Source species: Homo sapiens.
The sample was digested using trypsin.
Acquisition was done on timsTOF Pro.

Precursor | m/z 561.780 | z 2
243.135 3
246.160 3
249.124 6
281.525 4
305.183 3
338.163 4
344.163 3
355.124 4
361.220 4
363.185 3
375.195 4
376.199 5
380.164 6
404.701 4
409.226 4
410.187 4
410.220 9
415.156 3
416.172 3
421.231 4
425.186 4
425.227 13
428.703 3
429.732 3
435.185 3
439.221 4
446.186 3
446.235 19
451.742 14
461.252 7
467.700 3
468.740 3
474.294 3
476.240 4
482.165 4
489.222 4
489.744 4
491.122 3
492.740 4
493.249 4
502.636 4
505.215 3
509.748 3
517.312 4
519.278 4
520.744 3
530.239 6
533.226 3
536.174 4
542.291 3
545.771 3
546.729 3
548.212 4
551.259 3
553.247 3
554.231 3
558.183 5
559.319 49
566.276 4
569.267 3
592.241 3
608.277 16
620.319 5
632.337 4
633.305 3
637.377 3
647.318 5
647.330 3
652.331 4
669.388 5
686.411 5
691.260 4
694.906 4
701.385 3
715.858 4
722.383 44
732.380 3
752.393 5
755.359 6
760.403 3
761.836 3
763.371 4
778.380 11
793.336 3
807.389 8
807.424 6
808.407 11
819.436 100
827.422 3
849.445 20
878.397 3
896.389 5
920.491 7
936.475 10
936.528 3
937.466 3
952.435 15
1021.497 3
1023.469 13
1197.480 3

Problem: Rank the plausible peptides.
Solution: SDTPYLAEAR - confident

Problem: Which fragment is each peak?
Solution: {"246.160": "y2", "375.195": "y3", "410.220": "y7^2", "446.235": "y4", "451.742": "y8-H2O^2", "509.748": "y9-NH3^2", "542.291": "y5-NH3", "559.319": "y5", "722.383": "y6", "819.436": "y7", "920.491": "y8"}

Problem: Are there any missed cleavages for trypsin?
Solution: None.

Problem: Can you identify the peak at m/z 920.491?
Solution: m/z 920.491 is y8: the last 8 residues (TPYLAEAR), charge 1+.